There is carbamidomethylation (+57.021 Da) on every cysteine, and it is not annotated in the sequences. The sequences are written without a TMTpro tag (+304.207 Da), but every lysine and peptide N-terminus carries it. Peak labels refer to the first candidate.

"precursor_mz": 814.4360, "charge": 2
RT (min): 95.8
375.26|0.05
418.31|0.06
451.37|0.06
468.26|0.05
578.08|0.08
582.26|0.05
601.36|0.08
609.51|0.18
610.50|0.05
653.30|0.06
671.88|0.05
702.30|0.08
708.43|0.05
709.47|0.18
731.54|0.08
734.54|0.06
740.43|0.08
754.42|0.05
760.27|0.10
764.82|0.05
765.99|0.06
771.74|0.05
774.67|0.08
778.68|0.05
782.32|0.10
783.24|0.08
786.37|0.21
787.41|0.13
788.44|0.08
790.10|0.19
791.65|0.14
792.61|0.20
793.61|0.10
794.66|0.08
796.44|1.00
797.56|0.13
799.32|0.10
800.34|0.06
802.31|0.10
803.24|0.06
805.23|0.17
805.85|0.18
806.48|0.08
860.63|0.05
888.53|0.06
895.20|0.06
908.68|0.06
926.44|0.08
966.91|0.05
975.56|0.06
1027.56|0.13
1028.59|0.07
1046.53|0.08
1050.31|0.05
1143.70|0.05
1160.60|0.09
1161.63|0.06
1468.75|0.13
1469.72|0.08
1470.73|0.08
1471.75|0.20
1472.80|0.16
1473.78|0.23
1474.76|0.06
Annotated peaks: 375.26 y(3) | 468.26 b(1) | 582.26 b(2) | 601.36 y(5) | 653.30 b(3) | 702.30 y(6) | 740.43 b(4) | 799.32 a(5) | 805.23 p-H2O++ | 888.53 y(8) | 908.68 b(6)-H2O | 926.44 b(6) | 975.56 y(9) | 1027.56 b(7) | 1046.53 y(10) | 1143.70 y(11)-NH3 | 1160.60 y(11) | 1161.63 y(11) isotope
Candidate: YNASSVTPESLR
Probability correct: 0.99
Formula: C64[13C]7H115N17[15N]2O24 | Monoisotopic mass: 1626.8538 Da | Precursor mass error: +2.2 ppm | Matched intensity: 21% | Bonds covered: 7 of 11 | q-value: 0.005 | Protein: Copper-transporting ATPase 1 (ATP7A, Q04656) | Species: Homo sapiens | Measured neutral mass: 1626.857 Da

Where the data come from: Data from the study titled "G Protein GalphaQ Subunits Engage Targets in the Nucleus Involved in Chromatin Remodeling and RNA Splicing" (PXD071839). Sample source (organism): Homo sapiens. Recorded for this sample: strain: HEK293A; material: cells; extract: streptavidin pulldown of biotinylated proteins; multiplexed conditions: Galphaq(Q209L)-TurboID, Galphaq(wild type)-TurboID, TurboID-CaaX control. Enzyme: trypsin. These are CID spectra acquired on Orbitrap Fusion. Fragments were measured at unit resolution, so match them within 0.5 m/z.